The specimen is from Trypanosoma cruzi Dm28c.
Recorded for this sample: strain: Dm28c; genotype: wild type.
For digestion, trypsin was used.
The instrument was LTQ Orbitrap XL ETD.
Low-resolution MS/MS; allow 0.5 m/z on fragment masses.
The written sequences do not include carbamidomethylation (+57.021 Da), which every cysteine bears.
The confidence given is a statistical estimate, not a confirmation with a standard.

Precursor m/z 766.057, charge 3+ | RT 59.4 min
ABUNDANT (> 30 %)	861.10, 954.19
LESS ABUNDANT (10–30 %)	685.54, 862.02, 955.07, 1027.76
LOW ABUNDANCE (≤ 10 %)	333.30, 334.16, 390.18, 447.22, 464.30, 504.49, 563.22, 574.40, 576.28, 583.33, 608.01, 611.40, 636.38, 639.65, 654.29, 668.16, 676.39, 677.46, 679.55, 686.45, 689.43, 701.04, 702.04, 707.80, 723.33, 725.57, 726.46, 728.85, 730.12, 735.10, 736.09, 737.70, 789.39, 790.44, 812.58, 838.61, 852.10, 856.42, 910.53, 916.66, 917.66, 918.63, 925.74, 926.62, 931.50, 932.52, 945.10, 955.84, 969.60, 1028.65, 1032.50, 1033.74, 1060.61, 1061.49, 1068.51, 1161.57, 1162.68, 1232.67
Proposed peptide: [Acetyl]-SIFGEPLPHEDDTATSLIRR (confident)
Bonds covered: 7 of 19; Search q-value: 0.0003; Taxon: Trypanosoma cruzi; Observed mass: 2295.149 Da; Residues the ladder does not order: S1-I2, L7-D11, T13-R20
Matched peaks: 917.66 (y8), 1032.50 (y9), 812.58 (y14++), 861.10 (y15++), 925.74 (y16++), 954.19 (y17++), 1027.76 (y18++), 685.54 (y18+++), 390.18 (b3), 447.22 (b4), 918.63 (y8 iso1)